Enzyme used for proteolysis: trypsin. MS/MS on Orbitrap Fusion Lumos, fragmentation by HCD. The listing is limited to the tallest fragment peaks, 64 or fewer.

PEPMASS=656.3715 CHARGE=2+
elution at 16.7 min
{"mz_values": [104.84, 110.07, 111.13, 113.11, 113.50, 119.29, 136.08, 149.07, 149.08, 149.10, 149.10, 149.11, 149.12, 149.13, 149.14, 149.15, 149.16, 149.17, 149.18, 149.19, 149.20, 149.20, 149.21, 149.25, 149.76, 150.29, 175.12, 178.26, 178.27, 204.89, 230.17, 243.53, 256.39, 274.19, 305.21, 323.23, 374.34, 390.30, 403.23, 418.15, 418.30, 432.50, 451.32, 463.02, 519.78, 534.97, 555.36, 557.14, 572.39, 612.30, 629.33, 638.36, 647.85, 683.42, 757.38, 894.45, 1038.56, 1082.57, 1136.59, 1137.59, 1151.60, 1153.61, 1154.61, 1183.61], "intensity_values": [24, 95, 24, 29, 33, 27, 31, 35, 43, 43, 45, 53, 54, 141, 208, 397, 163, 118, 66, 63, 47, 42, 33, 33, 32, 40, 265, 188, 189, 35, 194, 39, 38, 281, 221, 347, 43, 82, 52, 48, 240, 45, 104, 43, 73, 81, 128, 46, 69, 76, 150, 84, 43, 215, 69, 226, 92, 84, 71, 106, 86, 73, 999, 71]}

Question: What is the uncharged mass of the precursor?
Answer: 1310.728 Da, the result of (m/z minus 1.00728) times 2.

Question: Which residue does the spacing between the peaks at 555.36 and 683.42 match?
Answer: Gap: 128.06 | Match: glutamine (Q) | Residue mass: 128.06

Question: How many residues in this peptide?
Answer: 8 residues.

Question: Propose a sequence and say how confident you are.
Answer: [+304.2071]-LHQPEEVR
Assignment confidence: confident, 99%

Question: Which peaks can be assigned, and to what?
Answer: y1 at 175.12; y2 at 274.19; y3 at 403.23; y5 at 629.33; y6 at 757.38; y7 at 894.45; b1 at 418.30; b2 at 555.36; b3 at 683.42; b6 at 1038.56; b6^2+ at 519.78; y5-NH3 at 612.30; a1 at 390.30; imm(H) at 110.07; cleaved tag at 305.21

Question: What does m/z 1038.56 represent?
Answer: m/z 1038.56 is b6: the first 6 residues (LHQPEE), charge 1+.

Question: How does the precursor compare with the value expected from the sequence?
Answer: Using the theoretical m/z of 656.3706, one obtains an error of +1.3 ppm.

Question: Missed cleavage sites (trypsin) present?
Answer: It has none.

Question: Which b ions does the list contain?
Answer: b1, b2, b3 and b6.